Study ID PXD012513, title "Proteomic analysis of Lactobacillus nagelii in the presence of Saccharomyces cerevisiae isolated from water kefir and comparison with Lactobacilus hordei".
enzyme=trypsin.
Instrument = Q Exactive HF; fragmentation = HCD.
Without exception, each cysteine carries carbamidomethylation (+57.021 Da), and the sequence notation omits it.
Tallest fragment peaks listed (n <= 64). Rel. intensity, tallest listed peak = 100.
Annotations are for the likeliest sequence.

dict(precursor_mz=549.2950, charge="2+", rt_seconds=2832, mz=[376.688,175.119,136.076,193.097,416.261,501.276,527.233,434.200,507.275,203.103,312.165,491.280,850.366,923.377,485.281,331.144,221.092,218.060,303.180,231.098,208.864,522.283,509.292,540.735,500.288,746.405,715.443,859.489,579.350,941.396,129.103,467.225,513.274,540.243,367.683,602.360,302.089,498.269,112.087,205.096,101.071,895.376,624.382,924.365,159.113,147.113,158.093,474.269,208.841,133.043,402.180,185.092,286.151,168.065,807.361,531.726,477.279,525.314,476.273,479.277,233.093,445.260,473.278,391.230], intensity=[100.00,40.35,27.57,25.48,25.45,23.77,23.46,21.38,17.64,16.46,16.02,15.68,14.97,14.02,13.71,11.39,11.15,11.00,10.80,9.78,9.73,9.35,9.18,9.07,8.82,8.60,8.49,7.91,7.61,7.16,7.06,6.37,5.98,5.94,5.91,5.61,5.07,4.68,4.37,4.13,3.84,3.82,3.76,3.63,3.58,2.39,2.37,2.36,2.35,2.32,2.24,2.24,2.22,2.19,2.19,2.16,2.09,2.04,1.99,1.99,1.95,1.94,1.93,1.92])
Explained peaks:
y1 +R 175.12
y2 +Q 303.18
y1-17 158.09
y2-17 286.15
imm Q 101.07
imm R-17 112.09
What it could be: {"KQNLSSHQR": "very likely"}
Modified residues: none | Calculated monoisotopic mass: 1096.5738 Da | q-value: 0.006 | Protein's organism: Saccharomyces cerevisiae | Observed mass: 1096.575 Da